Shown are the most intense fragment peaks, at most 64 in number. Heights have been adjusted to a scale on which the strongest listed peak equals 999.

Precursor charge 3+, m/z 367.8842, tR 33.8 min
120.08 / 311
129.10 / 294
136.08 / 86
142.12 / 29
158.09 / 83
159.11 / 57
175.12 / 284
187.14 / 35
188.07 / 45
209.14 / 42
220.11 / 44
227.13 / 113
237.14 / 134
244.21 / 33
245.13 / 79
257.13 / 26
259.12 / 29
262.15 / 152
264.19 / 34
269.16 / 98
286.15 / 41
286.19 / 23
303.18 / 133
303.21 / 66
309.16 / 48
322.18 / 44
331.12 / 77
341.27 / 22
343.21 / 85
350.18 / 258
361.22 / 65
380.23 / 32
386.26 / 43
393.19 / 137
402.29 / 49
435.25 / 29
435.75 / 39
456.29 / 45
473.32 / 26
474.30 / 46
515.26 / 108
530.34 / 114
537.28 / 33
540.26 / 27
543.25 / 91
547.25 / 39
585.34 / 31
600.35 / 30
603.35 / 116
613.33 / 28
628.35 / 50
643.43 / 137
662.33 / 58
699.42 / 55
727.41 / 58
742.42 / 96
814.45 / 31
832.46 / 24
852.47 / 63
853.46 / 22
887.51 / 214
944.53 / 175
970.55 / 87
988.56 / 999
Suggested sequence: ITQRELVSR - secure, 99%
Molecular formula: C46H84N16O15
Error: +0.5 ppm
Matched intensity: 46%
Cleavages seen: 8 of 8
Taxon: Homo sapiens
Neutral mass: 1100.631 Da
Ion assignments:
y(1): 175.12
y(2): 262.15
y(3): 361.22
y(4): 474.30
y(5): 603.35
y(6)²⁺: 380.23
y(7): 887.51
y(8): 988.56
b(5): 628.35
y(1)-NH3: 158.09
y(2)-NH3: 245.13
y(3)-H2O: 343.21
y(4)-H2O: 456.29
y(5)-H2O: 585.34
y(6)-NH3: 742.42
y(7)-H2O²⁺: 435.25
y(7)-NH3²⁺: 435.75
y(8)-H2O: 970.55
a(2): 187.14
a(5): 600.35
int(RE): 286.15
int(TQRE): 515.26

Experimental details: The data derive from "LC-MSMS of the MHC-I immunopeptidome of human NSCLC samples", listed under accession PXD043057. The material is from Homo sapiens. Recorded for this sample: material: lung tumor tissue; clinical group: non-small cell lung carcinoma; extract: MHC class I immunoprecipitation (W6/32), eluted peptides. No protease was used to prepare these peptides. The measurements were made on orbitrap.